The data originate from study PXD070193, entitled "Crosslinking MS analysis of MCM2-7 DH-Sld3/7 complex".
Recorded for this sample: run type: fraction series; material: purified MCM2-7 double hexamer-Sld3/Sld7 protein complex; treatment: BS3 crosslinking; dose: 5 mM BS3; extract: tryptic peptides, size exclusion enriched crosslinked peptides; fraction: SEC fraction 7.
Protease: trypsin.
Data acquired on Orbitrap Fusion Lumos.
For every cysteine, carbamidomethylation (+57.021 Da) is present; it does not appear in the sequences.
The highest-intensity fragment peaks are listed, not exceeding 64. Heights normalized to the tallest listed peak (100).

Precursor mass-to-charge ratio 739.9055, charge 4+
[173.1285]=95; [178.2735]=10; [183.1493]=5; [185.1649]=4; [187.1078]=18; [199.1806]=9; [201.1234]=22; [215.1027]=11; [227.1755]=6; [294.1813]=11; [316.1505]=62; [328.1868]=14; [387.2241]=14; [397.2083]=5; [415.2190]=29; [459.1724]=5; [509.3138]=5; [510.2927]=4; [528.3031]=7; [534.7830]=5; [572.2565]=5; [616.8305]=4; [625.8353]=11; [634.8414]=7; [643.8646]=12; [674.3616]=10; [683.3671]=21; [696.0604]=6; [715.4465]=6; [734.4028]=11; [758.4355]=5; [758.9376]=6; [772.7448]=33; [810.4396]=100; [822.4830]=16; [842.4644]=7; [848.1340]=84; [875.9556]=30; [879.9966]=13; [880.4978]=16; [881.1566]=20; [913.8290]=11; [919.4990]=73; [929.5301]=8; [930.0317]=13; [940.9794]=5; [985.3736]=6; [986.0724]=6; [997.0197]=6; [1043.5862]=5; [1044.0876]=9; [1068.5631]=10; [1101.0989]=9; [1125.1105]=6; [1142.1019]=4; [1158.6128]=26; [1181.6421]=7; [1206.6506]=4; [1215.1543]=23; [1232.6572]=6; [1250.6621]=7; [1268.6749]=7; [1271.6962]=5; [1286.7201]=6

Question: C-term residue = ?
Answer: The residue is lysine (K).

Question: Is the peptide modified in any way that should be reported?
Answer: No modification to report.

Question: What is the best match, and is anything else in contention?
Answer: SIDVILDDDLVDKTKPGDRVNVVGVFK, 99%

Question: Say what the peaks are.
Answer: 173.1285 [a2]; 187.1078 [int. DV-CO]; 199.1806 [int. IL-CO]; 201.1234 [b2]; 215.1027 [int. DV]; 227.1755 [int. IL]; 294.1813 [y2]; 316.1505 [b3]; 328.1868 [int. IDV]; 387.2241 [a4]; 397.2083 [b4-H2O]; 415.2190 [b4]; 459.1724 [int. LDDD]; 509.3138 [y9^2+]; 510.2927 [b5-H2O]; 528.3031 [b5]; 643.8646 [y12^2+]; 696.0604 [y19^3+]; 734.4028 [y20^3+]; 758.4355 [y14^2+]; 758.9376 [y14^2+ isotope]; 772.7448 [y21^3+]; 810.4396 [y22^3+]; 822.4830 [y15^2+]; 848.1340 [y23^3+]; 875.9556 [b16-NH3^2+]; 879.9966 [y16^2+]; 880.4978 [y16^2+ isotope]; 881.1566 [y24^3+]; 919.4990 [y25^3+]; 929.5301 [y17^2+]; 930.0317 [y17^2+ isotope]; 986.0724 [y18^2+]; 1043.5862 [y19^2+]; 1044.0876 [y19^2+ isotope]; 1101.0989 [y20^2+]; 1158.6128 [y21^2+]; 1206.6506 [y22-NH3^2+]; 1215.1543 [y22^2+]; 1271.6962 [y23^2+]; 1286.7201 [y12]

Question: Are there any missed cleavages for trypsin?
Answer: Number missed: 2, directly after K13 and R19.

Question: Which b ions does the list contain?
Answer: b2, b3, b4 and b5.